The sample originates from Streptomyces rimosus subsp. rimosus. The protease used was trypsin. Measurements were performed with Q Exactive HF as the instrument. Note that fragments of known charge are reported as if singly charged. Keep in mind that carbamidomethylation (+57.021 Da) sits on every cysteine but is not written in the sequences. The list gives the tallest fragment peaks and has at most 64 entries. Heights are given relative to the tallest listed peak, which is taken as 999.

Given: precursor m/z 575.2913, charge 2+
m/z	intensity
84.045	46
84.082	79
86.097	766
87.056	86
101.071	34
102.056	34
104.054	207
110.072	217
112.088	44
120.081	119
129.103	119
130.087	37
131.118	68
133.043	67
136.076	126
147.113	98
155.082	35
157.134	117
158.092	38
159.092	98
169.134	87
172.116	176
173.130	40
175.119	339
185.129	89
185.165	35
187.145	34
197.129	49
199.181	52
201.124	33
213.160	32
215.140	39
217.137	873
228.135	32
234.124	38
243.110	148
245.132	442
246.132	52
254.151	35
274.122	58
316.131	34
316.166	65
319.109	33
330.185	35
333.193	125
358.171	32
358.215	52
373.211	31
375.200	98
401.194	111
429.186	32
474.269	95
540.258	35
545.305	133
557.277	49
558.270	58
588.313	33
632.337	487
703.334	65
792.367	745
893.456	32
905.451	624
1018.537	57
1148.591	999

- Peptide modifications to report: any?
  No, there is none to report.

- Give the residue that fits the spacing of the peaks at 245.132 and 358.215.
  Between the peaks lies a gap of 113.083, matching leucine or isoleucine (L/I), for which the residue mass is 113.084.

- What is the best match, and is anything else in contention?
  #1 MLLCSAVAER (secure)

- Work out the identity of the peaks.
  175.119 = y1+; 375.200 = y3+; 474.269 = y4+; 545.305 = y5+; 632.337 = y6+; 792.367 = y7+; 905.451 = y8+; 1018.537 = y9+; 245.132 = b2+; 358.215 = b3+; 158.092 = y1-NH3+; 358.171 = y3-NH3+; 217.137 = a2+; 274.122 = internal LC; 319.109 = internal CSA; 84.045 = imm E-H2O; 86.097 = imm L/I; 102.056 = imm E; 104.054 = imm M; 112.088 = imm R-NH3; 133.043 = imm C(cam)

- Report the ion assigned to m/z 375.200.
  m/z 375.200 = y3+; the last 3 residues (AER), charge 1+.

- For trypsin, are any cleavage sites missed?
  No, none.

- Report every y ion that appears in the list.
  y1, y3, y4, y5, y6, y7, y8 and y9.

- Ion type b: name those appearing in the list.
  b2 and b3.